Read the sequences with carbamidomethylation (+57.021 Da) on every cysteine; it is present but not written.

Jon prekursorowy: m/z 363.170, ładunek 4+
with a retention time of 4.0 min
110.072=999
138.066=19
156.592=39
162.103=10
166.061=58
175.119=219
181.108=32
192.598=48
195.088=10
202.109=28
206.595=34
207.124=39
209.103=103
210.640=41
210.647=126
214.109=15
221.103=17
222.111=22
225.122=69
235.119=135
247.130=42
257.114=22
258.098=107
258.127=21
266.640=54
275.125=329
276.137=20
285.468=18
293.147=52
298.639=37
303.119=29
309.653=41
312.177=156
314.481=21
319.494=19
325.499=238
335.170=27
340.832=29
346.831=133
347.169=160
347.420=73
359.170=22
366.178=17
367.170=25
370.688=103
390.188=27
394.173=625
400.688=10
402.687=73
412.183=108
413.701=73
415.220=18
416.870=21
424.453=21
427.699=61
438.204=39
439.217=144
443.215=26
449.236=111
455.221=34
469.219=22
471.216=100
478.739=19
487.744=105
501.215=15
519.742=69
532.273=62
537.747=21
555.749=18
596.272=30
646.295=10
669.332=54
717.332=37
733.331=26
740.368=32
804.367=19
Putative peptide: HHHPHAHM[Oxidation]HHR
Estimated confidence: 99%
Mods: oxidation on M8; Elemental formula: C61H84N28O13S; Bonds covered: 10 of 10; Protein: Transcription cofactor vestigial-like protein 3 (VGLL3, A8MV65); Protein positions: 229-239; Taxon: Homo sapiens
Identified fragments: {"175.119": "y1", "312.177": "y2", "156.592": "y2²⁺", "449.236": "y3", "225.122": "y3²⁺", "596.272": "y4", "298.639": "y4²⁺", "733.331": "y5", "367.170": "y5²⁺", "804.367": "y6", "402.687": "y6²⁺", "471.216": "y7²⁺", "314.481": "y7³⁺", "519.742": "y8²⁺", "346.831": "y8³⁺", "438.204": "y10³⁺", "275.125": "b2", "138.066": "b2²⁺", "412.183": "b3", "206.595": "b3²⁺", "646.295": "b5", "717.332": "b6", "359.170": "b6²⁺", "427.699": "b7²⁺", "285.468": "b7³⁺", "501.215": "b8²⁺", "532.273": "y4-CH4SO", "266.640": "y4-CH4SO²⁺", "669.332": "y5-CH4SO", "335.170": "y5-CH4SO²⁺", "740.368": "y6-CH4SO", "370.688": "y6-CH4SO²⁺", "439.217": "y7-CH4SO²⁺", "487.744": "y8-CH4SO²⁺", "257.114": "b2-H2O", "394.173": "b3-H2O", "247.130": "a2", "347.169": "parent-CH4SO⁴⁺", "181.108": "int. HA-CO", "207.124": "int. HP-CO", "209.103": "int. HA", "235.119": "int. HP", "443.215": "int. HPHA", "110.072": "immonium H", "347.420": "parent-CH4SO⁴⁺ 13C"}

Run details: The sample originates from Homo sapiens. The sample: strain: U2OS; material: cells; extract: SUMO-modified peptides enriched; method: Q Exactive HF, fractionated; fraction: fraction 5. Digest: trypsin. Fragmentation type: HCD.